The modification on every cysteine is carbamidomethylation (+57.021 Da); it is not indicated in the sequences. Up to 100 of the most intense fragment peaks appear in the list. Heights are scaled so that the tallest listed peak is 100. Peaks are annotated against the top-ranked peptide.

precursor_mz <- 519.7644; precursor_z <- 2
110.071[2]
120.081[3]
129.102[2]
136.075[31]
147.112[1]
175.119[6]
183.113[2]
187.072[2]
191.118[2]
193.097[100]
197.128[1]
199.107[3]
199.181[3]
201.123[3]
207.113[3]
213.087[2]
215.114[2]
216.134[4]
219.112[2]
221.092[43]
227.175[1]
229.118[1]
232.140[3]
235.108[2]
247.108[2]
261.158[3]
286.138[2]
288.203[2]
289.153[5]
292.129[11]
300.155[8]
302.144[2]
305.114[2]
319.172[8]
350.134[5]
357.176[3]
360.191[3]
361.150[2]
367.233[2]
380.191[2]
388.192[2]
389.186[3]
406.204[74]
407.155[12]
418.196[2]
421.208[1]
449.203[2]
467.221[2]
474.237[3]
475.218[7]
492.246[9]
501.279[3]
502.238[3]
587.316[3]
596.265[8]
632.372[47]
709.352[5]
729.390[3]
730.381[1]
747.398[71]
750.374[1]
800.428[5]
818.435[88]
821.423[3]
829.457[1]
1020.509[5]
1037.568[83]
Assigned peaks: 175.119 is y1 +R; 232.140 is y2 +G; 319.172 is y3 +S; 406.204 is y4 +S; 632.372 is y6 +LI; 747.398 is y7 +D; 818.435 is y8 +A; 221.092 is b2 +GY; 292.129 is b3 +A; 407.155 is b4 +D; 215.114 is y2-NH3; 302.144 is y3-NH3; 388.192 is y4-H2O; 501.279 is y5-H2O; 729.390 is y7-H2O; 800.428 is y8-H2O; 193.097 is a2; 183.113 is internal-IS-H2O; 187.072 is internal-AD; 199.181 is internal-LI-CO; 201.123 is internal-IS; 207.113 is internal-YA-CO; 227.175 is internal-LI; 229.118 is internal-DL; 235.108 is internal-YA; 300.155 is internal-ADL; 350.134 is internal-YAD; 136.075 is imm. Y
Best candidate: GYADLISSGR, 99%
Modified residues: none
Chemical formula: C44H71N13O16
Calculated monoisotopic mass: 1037.5142 Da
Explained intensity: 74%
Order not fixed by the main ion series: G1-Y2

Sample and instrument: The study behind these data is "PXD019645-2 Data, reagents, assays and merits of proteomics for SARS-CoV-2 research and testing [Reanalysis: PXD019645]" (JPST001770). Digest: trypsin. Instrument | Orbitrap Fusion Lumos.